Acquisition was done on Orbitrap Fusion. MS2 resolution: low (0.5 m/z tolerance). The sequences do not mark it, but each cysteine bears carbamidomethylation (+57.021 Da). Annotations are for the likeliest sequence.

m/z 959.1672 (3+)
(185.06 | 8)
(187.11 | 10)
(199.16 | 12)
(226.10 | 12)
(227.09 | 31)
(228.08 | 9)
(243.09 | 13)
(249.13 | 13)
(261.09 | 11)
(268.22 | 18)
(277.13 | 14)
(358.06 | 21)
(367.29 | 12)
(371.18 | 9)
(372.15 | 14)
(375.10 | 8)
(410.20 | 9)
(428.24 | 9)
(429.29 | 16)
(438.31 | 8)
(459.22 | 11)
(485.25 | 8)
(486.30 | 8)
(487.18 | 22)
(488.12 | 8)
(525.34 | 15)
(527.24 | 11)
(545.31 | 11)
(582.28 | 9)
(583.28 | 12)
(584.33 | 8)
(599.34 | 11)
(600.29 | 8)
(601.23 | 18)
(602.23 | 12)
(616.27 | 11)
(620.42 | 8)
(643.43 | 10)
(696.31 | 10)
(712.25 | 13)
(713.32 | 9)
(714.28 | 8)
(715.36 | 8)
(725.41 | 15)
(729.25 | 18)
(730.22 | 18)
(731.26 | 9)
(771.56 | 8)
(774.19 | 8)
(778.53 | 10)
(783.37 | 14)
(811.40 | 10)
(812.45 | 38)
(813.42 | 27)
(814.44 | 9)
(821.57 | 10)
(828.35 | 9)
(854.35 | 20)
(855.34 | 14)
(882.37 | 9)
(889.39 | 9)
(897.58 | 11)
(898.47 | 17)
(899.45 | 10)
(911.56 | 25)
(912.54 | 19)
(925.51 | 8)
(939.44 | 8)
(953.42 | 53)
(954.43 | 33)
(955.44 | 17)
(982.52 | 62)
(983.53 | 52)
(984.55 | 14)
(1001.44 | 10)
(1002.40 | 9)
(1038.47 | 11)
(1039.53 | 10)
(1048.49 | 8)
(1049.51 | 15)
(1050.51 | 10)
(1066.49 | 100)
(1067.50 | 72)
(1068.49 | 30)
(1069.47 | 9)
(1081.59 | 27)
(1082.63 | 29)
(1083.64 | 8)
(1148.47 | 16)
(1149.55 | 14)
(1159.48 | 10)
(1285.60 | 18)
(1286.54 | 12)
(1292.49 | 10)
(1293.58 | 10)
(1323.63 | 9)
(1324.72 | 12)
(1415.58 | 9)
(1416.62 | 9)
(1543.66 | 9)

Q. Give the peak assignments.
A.
mz,ion
1066.49,b10
1067.50,b10+i
982.52,y10
812.45,y8
1081.59,y11
911.56,y9
854.35,b8
268.22,y2
525.34,y5
1049.51,b10-NH3
725.41,y7
783.37,b7 or y15-H2O(2+)
712.25,b13(2+)
367.29,y3
226.10,b4(2+)
1050.51,b10-NH3+i
696.31,b6
582.28,b5
1048.49,b10-H2O
620.42,y6-H2O
438.31,y4

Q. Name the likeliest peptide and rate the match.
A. K[Label:13C(6)15N(2)]GEQMNSAVLPEMENQVAVSSLSAVIK[Label:13C(6)15N(2)], probability 99%

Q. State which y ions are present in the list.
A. y2, y3, y4, y5, y7, y8, y9, y10 and y11.